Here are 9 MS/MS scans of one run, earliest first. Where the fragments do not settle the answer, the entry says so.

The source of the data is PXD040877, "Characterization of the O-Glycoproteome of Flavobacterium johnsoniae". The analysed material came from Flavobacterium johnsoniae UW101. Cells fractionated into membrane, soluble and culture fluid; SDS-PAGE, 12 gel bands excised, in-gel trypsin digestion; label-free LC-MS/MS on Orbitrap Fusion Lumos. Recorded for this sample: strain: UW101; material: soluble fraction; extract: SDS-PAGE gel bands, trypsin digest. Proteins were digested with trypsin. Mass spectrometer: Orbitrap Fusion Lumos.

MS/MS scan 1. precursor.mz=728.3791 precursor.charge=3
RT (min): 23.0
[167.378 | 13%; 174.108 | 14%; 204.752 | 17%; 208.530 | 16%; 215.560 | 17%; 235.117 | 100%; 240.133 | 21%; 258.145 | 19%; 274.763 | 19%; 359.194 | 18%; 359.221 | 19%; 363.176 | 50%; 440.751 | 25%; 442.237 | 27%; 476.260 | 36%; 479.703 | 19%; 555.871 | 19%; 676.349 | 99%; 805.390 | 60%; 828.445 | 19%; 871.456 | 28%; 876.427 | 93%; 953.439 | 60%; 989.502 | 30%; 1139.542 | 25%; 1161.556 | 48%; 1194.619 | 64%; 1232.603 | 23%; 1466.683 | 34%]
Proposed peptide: no confident match

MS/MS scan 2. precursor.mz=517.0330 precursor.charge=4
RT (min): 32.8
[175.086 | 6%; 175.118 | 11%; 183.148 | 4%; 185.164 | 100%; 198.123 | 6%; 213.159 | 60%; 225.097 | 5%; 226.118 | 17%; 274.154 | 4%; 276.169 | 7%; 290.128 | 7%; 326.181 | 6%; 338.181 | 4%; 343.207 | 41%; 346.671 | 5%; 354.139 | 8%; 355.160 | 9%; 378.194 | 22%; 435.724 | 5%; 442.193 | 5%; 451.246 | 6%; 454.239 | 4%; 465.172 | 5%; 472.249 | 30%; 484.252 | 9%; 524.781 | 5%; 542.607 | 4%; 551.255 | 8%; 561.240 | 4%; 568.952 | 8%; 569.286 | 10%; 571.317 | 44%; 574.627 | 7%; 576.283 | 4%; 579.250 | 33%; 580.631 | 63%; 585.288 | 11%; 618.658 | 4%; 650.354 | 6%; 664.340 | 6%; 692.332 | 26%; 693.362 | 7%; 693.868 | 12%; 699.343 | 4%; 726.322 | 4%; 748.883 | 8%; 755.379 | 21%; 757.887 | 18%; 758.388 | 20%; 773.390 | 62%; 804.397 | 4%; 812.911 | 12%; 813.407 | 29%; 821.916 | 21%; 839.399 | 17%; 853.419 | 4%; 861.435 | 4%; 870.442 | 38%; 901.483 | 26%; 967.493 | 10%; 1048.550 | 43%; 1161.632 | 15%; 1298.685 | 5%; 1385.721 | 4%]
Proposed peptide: IVIPQESHIFKW(+15.99)VEPAR
Estimated confidence: 90%
Peak assignments: a_2+ 185.164; y_14+++ 580.631; y_6+ 773.390; b_2+ 213.159; y_5+ 571.317; y_8+ 1048.550; y_3+ 343.207; y_14++ 870.442; internal PQESH 579.250; y_4+ 472.249; y_13-NH3++ 813.407; internal PQESHI 692.332; y_7+ 901.483; y_6-H2O++ 378.194; y_13++ 821.916; y_6-H2O+ 755.379; y_12++ M+1 758.388; y_12++ 757.887; internal PQ 226.118; y_9+ 1161.632; y_13-H2O++ 812.911; y_1+ 175.118; internal PQE 355.160; y_12-H2O++ 748.883; internal ESH 354.139; y_11++ 693.362; internal FK 276.169; internal PQ-CO 198.123; y_7++ 451.246; y_3-NH3+ 326.181; y_8++ 524.781; internal SH 225.097; internal PQES 442.193; y_14++++ 435.724; y_10+ 1298.685; internal SHI 338.181; y_14-H2O++ 861.435; y_4-H2O+ 454.239; y_11+ 1385.721

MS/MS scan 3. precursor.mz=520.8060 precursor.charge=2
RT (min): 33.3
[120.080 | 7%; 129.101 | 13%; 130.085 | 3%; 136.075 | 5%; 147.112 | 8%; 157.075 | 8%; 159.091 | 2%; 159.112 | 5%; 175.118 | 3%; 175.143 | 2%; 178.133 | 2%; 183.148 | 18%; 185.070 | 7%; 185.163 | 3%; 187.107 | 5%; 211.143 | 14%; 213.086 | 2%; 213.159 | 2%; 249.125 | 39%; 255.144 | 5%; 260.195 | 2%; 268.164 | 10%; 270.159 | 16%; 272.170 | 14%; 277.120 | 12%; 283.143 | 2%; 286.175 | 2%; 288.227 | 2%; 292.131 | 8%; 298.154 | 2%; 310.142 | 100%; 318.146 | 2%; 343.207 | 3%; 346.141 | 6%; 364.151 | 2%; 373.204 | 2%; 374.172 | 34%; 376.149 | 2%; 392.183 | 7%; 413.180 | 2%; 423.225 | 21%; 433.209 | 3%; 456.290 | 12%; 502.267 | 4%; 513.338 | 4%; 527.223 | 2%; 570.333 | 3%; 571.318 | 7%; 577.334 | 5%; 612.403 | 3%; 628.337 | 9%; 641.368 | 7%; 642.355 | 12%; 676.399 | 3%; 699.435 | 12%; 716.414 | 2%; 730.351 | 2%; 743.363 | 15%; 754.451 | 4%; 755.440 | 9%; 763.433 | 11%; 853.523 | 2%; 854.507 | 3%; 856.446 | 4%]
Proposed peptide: VSVLAN(+0.98)LAPR
Estimated confidence: 98%
Peak assignments: y_2+ 272.170; y_6+ 642.355; y_4+ 456.290; b_3-H2O+ 268.164; y_7+ 755.440; y_5+ 571.318; b_2+ 187.107; a_2+ 159.112; y_2-NH3+ 255.144; y_3+ 343.207; y_1+ 175.118; y_8+ 854.507; b_3+ 286.175

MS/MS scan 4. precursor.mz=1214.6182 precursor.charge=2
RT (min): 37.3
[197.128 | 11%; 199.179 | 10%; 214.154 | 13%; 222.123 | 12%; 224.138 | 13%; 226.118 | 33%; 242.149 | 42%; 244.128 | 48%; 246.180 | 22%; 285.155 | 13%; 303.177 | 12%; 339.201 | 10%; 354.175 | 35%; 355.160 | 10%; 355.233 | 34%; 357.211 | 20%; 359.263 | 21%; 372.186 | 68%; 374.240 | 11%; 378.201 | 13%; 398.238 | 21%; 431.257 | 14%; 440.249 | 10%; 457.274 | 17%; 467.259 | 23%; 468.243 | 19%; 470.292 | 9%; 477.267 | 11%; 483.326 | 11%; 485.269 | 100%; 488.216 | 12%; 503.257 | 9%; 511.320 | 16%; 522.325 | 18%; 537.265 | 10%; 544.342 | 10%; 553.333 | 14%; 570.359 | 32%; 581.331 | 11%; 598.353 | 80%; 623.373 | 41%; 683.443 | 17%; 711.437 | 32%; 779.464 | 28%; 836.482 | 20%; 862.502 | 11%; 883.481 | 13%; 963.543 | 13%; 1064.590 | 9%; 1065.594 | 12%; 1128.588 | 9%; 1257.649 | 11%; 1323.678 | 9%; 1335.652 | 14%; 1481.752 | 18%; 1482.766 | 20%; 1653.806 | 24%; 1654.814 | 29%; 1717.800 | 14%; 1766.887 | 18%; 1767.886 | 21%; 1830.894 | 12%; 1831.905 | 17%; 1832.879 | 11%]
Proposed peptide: DKQLILGN(+0.98)GTMQTTM(+15.99)GVTYLVK
Estimated confidence: 85%
Other contenders: DKQLILGN(+0.98)GTM(+15.99)QTTMGVTYLVK (prob. 10%)
Peak assignments, taking the likeliest candidate: b_4+ 485.269; b_5+ 598.353; b_3+ 372.186; b_2+ 244.128; internal QL 242.149; y_5+ 623.373; b_3-H2O+ 354.175; internal QLI 355.233; b_2-H2O+ 226.118; b_6+ 711.437; a_5+ 570.359; y_16-CH4SO+ M+1 1654.814; y_7+ 779.464; y_16-CH4SO+ 1653.806; b_4-H2O+ 467.259; y_2+ 246.180; y_3+ 359.263; y_17-CH4SO+ M+1 1767.886; y_14-CH4SO+ M+1 1482.766; b_4-NH3+ 468.243; y_4+ 522.325; y_14-CH4SO+ 1481.752; y_17-CH4SO+ 1766.887; y_17+ M+1 1831.905; a_6+ 683.443; a_4+ 457.274; y_16+ 1717.800; internal QL-CO 214.154; b_8+ 883.481; y_9-CH4SO+ 963.543; internal TYL 378.201; y_17+ 1830.894; y_10-CH4SO+ M+1 1065.594; y_8-CH4SO+ 862.502; internal KQLI 483.326; b_5-NH3+ 581.331; internal VTYL 477.267; b_3-NH3+ 355.160; y_10-CH4SO+ 1064.590; y_10+ 1128.588

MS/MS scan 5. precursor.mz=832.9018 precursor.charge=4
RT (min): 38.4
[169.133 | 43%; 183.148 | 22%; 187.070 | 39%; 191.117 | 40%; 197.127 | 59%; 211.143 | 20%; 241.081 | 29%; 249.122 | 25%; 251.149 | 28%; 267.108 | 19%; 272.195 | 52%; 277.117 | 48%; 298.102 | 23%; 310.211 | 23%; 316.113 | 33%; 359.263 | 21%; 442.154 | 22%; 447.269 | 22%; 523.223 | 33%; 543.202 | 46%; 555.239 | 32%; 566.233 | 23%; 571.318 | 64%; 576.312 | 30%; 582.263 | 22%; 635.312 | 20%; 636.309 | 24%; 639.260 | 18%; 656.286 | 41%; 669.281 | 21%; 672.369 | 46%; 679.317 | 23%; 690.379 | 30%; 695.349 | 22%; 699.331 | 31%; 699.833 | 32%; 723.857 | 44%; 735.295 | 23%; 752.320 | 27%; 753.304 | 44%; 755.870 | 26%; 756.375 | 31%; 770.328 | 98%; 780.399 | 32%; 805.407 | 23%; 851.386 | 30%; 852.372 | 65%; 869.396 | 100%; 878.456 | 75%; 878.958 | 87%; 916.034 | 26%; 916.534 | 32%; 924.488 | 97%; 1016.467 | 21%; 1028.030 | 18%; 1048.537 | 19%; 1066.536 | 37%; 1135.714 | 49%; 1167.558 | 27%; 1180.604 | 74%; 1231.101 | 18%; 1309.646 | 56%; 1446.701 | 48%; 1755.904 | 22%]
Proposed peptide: TPDDNLNVFEEGEIPVLHEGAQPHW(+15.99)ELVK
Estimated confidence: 70%
Peak assignments: b_8+ 869.396; b_7+ 770.328; y_7+ 924.488; y_15++ M+1 878.958; y_15++ 878.456; y_10+ 1180.604; b_8-NH3+ 852.372; internal PV 197.127; y_11+ 1309.646; y_12+ 1446.701; internal FE 277.117; y_5-H2O+ 672.369; b_5+ 543.202; b_7-NH3+ 753.304; y_12++ 723.857; internal PV-CO 169.133; b_6+ 656.286; internal EG 187.070; internal EEG 316.113; y_13++ 780.399; internal PDDNL 555.239; b_8-H2O+ 851.386; internal PVLHE 576.312; y_5+ 690.379; internal LH 251.149; b_7-H2O+ 752.320; internal FE-CO 249.122; internal EEG-H2O 298.102; internal PHW(+15.99)EL 679.317; internal IPV 310.211; internal PHW(+15.99)E 566.233; internal HW(+15.99)EL 582.263; internal PDDN 442.154; y_15+ 1755.904; internal IP-CO 183.148; internal PVLH 447.269; internal PDDNLN 669.281; b_9+ 1016.467; y_3+ 359.263; internal IP 211.143; internal HE 267.108; b_6-NH3+ 639.260; y_18++ 1028.030

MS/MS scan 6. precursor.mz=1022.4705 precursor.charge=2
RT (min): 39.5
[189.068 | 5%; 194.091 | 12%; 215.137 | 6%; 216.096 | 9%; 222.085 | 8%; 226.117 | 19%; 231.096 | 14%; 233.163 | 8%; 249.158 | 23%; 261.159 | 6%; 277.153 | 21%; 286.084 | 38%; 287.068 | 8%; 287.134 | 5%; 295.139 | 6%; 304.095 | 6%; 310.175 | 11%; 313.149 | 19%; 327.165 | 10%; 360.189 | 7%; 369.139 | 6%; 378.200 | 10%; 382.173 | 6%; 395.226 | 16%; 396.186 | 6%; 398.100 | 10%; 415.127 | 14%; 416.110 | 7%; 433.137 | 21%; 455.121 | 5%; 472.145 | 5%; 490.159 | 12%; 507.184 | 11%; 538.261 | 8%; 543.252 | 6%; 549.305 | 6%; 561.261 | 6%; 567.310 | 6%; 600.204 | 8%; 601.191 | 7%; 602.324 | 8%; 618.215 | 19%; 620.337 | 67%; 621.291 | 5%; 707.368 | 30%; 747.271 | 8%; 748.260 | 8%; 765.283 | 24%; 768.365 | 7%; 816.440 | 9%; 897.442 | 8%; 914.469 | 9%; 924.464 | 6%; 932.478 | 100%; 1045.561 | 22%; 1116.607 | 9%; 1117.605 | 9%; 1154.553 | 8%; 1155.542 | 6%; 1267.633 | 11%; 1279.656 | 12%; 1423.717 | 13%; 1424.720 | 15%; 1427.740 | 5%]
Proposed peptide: (+42.01)-M(+15.99)NEGQFYALPQSPQTFK
Estimated confidence: 65%
Peak assignments: y_8+ 932.478; y_5+ 620.337; b_2-H2O+ 286.084; y_6+ 707.368; b_6+ 765.283; y_9+ 1045.561; b_3+ 433.137; y_2-NH3+ 277.153; internal PQ 226.117; b_5+ 618.215; internal PQS 313.149; y_3+ 395.226; b_3-H2O+ 415.127; y_11+ 1279.656; b_4+ 490.159; internal PQT 327.165; y_3-NH3+ 378.200; y_10+ M+1 1117.605; y_8-H2O+ 914.469; internal QS 216.096; y_10+ 1116.607; b_6-NH3+ 748.260; y_5-H2O+ 602.324; b_5-H2O+ 600.204; b_6-H2O+ 747.271; internal PQSPQ 538.261; b_2-NH3+ 287.068; b_5-NH3+ 601.191; b_3-NH3+ 416.110; internal FYA 382.173; b_2+ 304.095; internal PQS-H2O 295.139; b_3-CH4SO+ 369.139; b_4-H2O+ 472.145

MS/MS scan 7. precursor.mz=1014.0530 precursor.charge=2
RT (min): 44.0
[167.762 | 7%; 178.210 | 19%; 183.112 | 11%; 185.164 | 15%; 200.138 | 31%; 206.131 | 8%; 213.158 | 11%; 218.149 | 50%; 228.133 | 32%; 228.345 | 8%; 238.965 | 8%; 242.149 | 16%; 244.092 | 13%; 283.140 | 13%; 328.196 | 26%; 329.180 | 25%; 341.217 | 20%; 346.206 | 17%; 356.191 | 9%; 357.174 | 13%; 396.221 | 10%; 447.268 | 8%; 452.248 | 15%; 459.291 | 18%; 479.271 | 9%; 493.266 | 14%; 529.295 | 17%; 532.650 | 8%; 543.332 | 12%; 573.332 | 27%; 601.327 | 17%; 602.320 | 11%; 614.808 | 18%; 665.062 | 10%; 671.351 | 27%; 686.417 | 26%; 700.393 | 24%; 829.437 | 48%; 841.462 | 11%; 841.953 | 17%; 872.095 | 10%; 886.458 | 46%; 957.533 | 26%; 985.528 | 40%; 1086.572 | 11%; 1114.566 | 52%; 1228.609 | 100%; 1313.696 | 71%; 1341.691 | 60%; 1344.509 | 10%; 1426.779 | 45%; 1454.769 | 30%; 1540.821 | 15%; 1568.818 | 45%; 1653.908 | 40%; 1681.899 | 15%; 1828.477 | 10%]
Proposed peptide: (+42.01)-TRTSLVEGVENILNLQAK
Estimated confidence: 55%
Peak assignments: b_11+ 1228.609; a_12+ 1313.696; b_12+ 1341.691; b_10+ 1114.566; y_2+ 218.149; b_7+ 829.437; b_8+ 886.458; y_13+ 1426.779; b_14+ 1568.818; a_15+ 1653.908; b_9+ 985.528; internal NI 228.133; y_2-H2O+ 200.138; b_13+ 1454.769; b_12++ 671.351; y_5+ 573.332; a_9+ 957.533; y_3-H2O+ 328.196; y_6+ 686.417; y_3-NH3+ 329.180; b_6+ 700.393; internal NIL 341.217; b_11++ 614.808; y_4+ 459.291; b_5+ 601.327; y_3+ 346.206; internal LQ 242.149; b_15+ 1681.899; internal LV-CO 185.164; a_14+ 1540.821; b_9++ 493.266; b_2-NH3+ 283.140; internal ENI 357.174; internal EN 244.092; b_15++ 841.462; internal LV 213.158; a_10+ 1086.572; internal NLQ 356.191

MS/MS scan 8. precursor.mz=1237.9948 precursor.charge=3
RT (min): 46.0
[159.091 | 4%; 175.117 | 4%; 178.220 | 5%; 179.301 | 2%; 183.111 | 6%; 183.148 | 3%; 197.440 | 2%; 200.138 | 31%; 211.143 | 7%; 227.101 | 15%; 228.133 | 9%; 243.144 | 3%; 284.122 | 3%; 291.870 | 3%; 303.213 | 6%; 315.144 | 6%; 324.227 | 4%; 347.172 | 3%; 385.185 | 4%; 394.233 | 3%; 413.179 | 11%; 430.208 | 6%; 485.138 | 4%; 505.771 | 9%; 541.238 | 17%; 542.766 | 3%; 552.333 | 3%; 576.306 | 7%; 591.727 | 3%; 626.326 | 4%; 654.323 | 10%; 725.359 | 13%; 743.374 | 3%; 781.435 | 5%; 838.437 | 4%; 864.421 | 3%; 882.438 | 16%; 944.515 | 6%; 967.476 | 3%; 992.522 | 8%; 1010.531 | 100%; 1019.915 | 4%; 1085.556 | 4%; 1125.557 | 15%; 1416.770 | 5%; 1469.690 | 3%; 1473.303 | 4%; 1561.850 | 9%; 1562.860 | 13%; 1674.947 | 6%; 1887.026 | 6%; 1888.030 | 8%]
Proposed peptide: NIPEWQIAIELQNKFPDLPLIIDPSHITGDRK at M+1
Estimated confidence: 90%
Peak assignments: y_9+ 1010.531; a_2+ 200.138; internal PEWQ 541.238; internal PE 227.101; y_10+ 1125.557; y_14+ M+1 1562.860; internal PEWQIA 725.359; internal PEW 413.179; internal PEWQI 654.323; y_14+ 1561.850; b_2+ 228.133; y_9++ 505.771; y_9-H2O+ 992.522; y_17+ M+1 1888.030; y_5+ 576.306; internal IP 211.143; y_17+ 1887.026; y_2+ 303.213; y_15+ 1674.947; internal WQ 315.144; y_14++ 781.435; Imm-W 159.091; internal LPL 324.227; b_7-NH3+ 864.421; internal NK 243.144; internal PLIID 552.333; internal IP-CO 183.148

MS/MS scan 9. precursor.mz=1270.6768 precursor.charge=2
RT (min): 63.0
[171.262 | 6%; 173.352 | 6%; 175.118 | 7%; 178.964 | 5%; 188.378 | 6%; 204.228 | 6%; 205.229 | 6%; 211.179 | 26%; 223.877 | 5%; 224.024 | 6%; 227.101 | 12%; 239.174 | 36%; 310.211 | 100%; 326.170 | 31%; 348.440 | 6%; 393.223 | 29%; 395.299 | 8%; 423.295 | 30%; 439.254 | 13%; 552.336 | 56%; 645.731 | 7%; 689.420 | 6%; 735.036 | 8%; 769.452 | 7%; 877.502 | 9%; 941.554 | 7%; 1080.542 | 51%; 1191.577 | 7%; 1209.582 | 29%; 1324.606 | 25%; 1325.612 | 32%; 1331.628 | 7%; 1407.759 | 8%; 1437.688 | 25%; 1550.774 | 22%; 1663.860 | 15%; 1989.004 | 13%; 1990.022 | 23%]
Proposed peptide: (+26.02)-VLALEPEVILLDEPFSQIDAFR
Estimated confidence: 90%
Peak assignments: b_3+ 310.211; b_5+ 552.336; y_9+ 1080.542; b_2+ 239.174; y_11+ M+1 1325.612; internal PEV 326.170; b_4+ 423.295; y_3+ 393.223; y_10+ 1209.582; a_2+ 211.179; y_11+ 1324.606; y_12+ 1437.688; y_13+ 1550.774; y_14+ 1663.860; internal PEVI 439.254; internal EP 227.101; b_8+ 877.502; a_4+ 395.299; y_10-H2O+ 1191.577; y_1+ 175.118